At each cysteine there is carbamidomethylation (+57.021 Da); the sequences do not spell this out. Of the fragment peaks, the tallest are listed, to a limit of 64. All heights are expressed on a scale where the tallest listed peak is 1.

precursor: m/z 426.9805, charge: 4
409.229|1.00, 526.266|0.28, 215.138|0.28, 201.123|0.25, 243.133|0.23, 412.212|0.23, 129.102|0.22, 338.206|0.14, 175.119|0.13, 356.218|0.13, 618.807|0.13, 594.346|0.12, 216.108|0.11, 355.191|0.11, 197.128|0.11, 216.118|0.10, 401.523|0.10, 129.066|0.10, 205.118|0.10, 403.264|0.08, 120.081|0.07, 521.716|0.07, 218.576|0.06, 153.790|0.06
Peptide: ELLLGQDLNDGKPHR, 99%
Mods: none | Chemical formula: C73H121N23O24 | Theoretical neutral mass: 1703.8955 Da | Share of listed intensity explained: 68% | Bond coverage: 9 of 14 | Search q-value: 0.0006 | Precursor neutral mass: 1703.893 Da | Residues whose order the peaks leave open: E1-L2, G5-Q6, D7-L8, G11-K12, P13-H14
Peaks accounted for:
409.229|1.00 y3, 526.266|0.28 y9++, 215.138|0.28 a2, 201.123|0.25 none, 243.133|0.23 b2, 412.212|0.23 y7++, 129.102|0.22 none, 338.206|0.14 b3-H2O, 175.119|0.13 y1, 356.218|0.13 b3, 618.807|0.13 y11++, 594.346|0.12 y5, 216.108|0.11 none, 355.191|0.11 y6++, 197.128|0.11 none, 216.118|0.10 none, 401.523|0.10 none, 129.066|0.10 none, 205.118|0.10 y3++, 403.264|0.08 none, 120.081|0.07 none, 521.716|0.07 none, 218.576|0.06 none, 153.790|0.06 none

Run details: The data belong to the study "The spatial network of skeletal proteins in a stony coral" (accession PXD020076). The material is from Stylophora pistillata. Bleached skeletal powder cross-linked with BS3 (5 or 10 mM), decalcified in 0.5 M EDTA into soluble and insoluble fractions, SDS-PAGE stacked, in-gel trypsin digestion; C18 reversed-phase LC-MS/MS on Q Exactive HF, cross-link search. Conditions of this sample: material: skeleton (cleaned skeletal powder); treatment: BS3 cross-linking; extract: EDTA-soluble skeletal organic matrix. Digested with trypsin. Instrument | Q Exactive HF.